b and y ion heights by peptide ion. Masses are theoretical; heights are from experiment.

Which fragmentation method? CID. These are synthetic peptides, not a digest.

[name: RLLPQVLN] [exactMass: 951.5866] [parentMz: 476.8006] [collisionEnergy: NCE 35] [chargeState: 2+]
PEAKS
(246.145,2100) y2+
(270.192,200) b2+
(345.213,800) y3+
(354.232,3501) b6++
(383.277,4900) b3+
(410.774,10000) b7++
(570.325,4099) y5+
(608.388,1100) b5+
(683.409,200) y6+
(707.456,5698) b6+
(820.540,7900) b7+
$$$$

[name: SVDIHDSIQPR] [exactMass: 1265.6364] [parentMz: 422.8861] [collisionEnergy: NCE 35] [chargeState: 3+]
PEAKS
(187.108,800) b2+
(272.172,200) y2+
(400.230,300) y3+
(483.262,400) y8++
(540.775,10000) y9++
(590.309,200) y10++
$$$$

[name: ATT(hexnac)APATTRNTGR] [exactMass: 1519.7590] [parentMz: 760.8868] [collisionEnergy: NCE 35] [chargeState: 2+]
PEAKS
(333.188,600) y3+
(352.694,500) y6++
(403.217,1899) y7++
(447.231,2900) y4+
(477.219,600) b3+
(487.262,10000) y9++
(522.781,4700) y10++
(548.256,200) b4+
(594.796,500) b10++
(603.332,600) y5+
(645.309,1500) b5+
(673.831,900) b12++
(674.844,7002) y11++
(704.380,2800) y6+
(716.346,1801) b6+
(725.368,7598) y12++
(805.427,800) y7+
(817.394,1400) b7+
(876.465,1300) y8+
(973.517,8799) y9+
(1044.554,2100) y10+
(1074.543,2900) b9+
(1188.585,1600) b10+
(1289.633,1300) b11+
(1346.655,3999) b12+
(1348.682,700) y11+
$$$$

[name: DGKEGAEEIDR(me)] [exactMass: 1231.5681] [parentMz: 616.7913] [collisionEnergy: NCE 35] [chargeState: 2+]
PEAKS
(189.135,700) y1+
(301.151,500) b3+
(304.162,500) y2+
(344.151,100) b7++
(373.688,100) y6++
(402.198,200) y7++
(417.246,900) y3+
(430.193,2900) b4+
(466.720,100) y8++
(487.215,400) b5+
(522.728,200) b10++
(530.767,2000) y9++
(546.288,2200) y4+
(558.252,1100) b6+
(559.278,10000) y10++
(675.331,1801) y5+
(687.294,400) b7+
(746.368,1400) y6+
(803.389,6802) y7+
(816.337,300) b8+
(929.421,500) b9+
(932.432,4500) y8+
(1044.448,1400) b10+
(1060.527,100) y9+
$$$$

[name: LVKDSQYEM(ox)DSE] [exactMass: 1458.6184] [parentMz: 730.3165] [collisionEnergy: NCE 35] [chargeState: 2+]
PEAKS
(213.160,326) b2+
(235.092,978) y2+
(341.255,652) b3+
(350.119,1522) y3+
(456.282,1740) b4+
(482.243,109) b8++
(497.155,4238) y4+
(543.314,1848) b5+
(555.760,1522) b9++
(613.274,3152) b10++
(624.240,2935) y10++
(626.197,4238) y5+
(656.790,7393) b11++
(671.372,10000) b6+
(673.774,1414) y11++
(789.261,9238) y6+
(834.436,9238) b7+
(917.319,1631) y7+
(963.478,7500) b8+
(1004.351,1957) y8+
(1110.514,4238) b9+
(1119.378,3696) y9+
(1225.541,3914) b10+
(1247.473,6846) y10+
(1312.573,870) b11+
(1346.542,109) y11+
$$$$

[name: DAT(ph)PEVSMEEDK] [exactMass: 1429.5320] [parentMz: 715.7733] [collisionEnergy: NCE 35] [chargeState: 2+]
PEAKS
(262.140,800) y2+
(368.085,5000) b3+
(369.652,1000) y6++
(391.182,1500) y3+
(419.187,900) y7++
(465.138,200) b4+
(483.708,900) y8++
(520.225,2300) y4+
(532.234,1200) y9++
(594.181,1300) b5+
(622.741,6802) y10++
(651.265,2400) y5+
(658.260,5400) y11++
(693.249,3301) b6+
(738.297,7998) y6+
(780.281,200) b7+
(837.366,1801) y7+
(911.322,300) b8+
(966.408,400) y8+
(1040.364,600) b9+
(1063.461,10000) y9+
(1169.407,500) b10+
(1244.475,600) y10+
(1284.434,300) b11+
$$$$

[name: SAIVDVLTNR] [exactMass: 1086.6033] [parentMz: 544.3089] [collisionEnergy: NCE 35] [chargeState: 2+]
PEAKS
(159.076,230) b2+
(175.119,804) y1+
(272.160,4827) b3+
(289.162,2529) y2+
(359.198,345) y6++
(371.229,2988) b4+
(390.210,7817) y3+
(408.732,230) y7++
(465.274,4597) y8++
(486.256,3103) b5+
(500.793,1265) y9++
(503.294,6553) y4+
(585.324,3679) b6+
(602.362,2759) y5+
(698.408,4482) b7+
(717.389,10000) y6+
(799.456,2413) b8+
(816.457,8623) y7+
(913.499,460) b9+
(929.541,1379) y8+
$$$$

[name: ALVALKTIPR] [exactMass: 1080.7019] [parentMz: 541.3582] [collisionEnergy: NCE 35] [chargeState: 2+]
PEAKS
(175.119,200) y1+
(185.128,1400) b2+
(272.172,1600) y2+
(284.197,2600) b3+
(298.710,300) b6++
(307.703,500) y5++
(349.234,100) b7++
(355.234,4099) b4+
(364.245,800) y6++
(385.256,2000) y3+
(399.763,4199) y7++
(405.776,200) b8++
(449.298,10000) y8++
(454.302,900) b9++
(468.318,3301) b5+
(486.303,9600) y4+
(505.840,3501) y9++
(596.413,800) b6+
(614.398,7500) y5+
(697.461,1200) b7+
(727.482,5400) y6+
(798.520,4800) y7+
(810.545,700) b8+
(897.588,2300) y8+
(907.598,100) b9+
$$$$

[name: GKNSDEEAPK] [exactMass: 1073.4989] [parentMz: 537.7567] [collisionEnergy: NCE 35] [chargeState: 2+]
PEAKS
(186.124,1094) b2+
(244.166,2344) y2+
(315.203,469) y3+
(316.138,312) b6++
(344.661,312) y6++
(387.199,312) b4+
(388.177,156) y7++
(416.178,469) b8++
(444.245,1094) y4+
(445.199,156) y8++
(464.704,938) b9++
(502.226,1562) b5+
(573.288,2812) y5+
(631.268,1562) b6+
(688.315,2031) y6+
(760.311,1875) b7+
(775.347,3125) y7+
(831.348,2031) b8+
(889.390,10000) y8+
(928.401,312) b9+
$$$$

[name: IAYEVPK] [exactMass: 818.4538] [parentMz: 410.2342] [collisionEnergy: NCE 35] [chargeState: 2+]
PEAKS
(185.128,3101) b2+
(244.166,500) y2+
(318.174,400) y5++
(343.234,300) y3+
(348.192,200) b3+
(472.277,600) y4+
(477.234,200) b4+
(576.303,200) b5+
(635.340,10000) y5+
(706.377,2400) y6+
$$$$

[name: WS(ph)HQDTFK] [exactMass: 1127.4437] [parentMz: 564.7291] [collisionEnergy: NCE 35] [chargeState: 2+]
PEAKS
(255.632,300) y4++
(294.181,300) y2+
(354.085,500) b2+
(388.190,10000) y6++
(395.229,2800) y3+
(471.689,600) y7++
(510.256,500) y4+
(619.202,400) b4+
(638.314,1200) y5+
(734.229,700) b5+
(775.373,1400) y6+
(835.277,100) b6+
(942.372,300) y7+
(982.345,300) b7+
$$$$

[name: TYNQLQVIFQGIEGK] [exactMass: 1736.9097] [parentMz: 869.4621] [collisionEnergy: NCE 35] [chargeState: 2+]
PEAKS
(333.177,1200) y3+
(379.161,100) b3+
(446.261,500) y4+
(503.282,3101) y5+
(507.220,800) b4+
(620.304,2000) b5+
(631.341,2200) y6+
(737.407,1899) y13++
(748.362,1500) b6+
(778.409,10000) y7+
(818.938,200) y14++
(847.431,3101) b7+
(891.493,7598) y8+
(960.515,2800) b8+
(990.562,5200) y9+
(1107.583,1200) b9+
(1118.620,6299) y10+
(1231.704,2400) y11+
(1235.642,1801) b10+
(1292.663,600) b11+
(1359.763,1000) y12+
(1405.747,1801) b12+
(1473.806,500) y13+
(1534.790,1300) b13+
(1591.812,300) b14+
$$$$

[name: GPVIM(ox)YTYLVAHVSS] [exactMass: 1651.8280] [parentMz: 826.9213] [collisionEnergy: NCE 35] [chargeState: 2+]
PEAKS
(254.150,492) b3+
(356.703,328) y7++
(367.234,656) b4+
(429.209,1311) y4+
(500.246,2622) y5+
(514.269,1147) b5+
(599.315,2952) y6+
(643.808,10000) y11++
(677.333,3279) b6+
(681.350,8359) b12++
(700.350,1639) y12++
(712.399,2458) y7+
(730.884,9507) b13++
(749.884,328) y13++
(774.400,8359) b14++
(778.380,984) b7+
(798.411,492) y14++
(875.462,2458) y8+
(941.444,1311) b8+
(976.510,2788) y9+
(1054.528,2622) b9+
(1139.573,4426) y10+
(1153.596,3115) b10+
(1224.633,1639) b11+
(1286.609,3442) y11+
(1361.692,492) b12+
(1399.693,1803) y12+
(1498.761,164) y13+
$$$$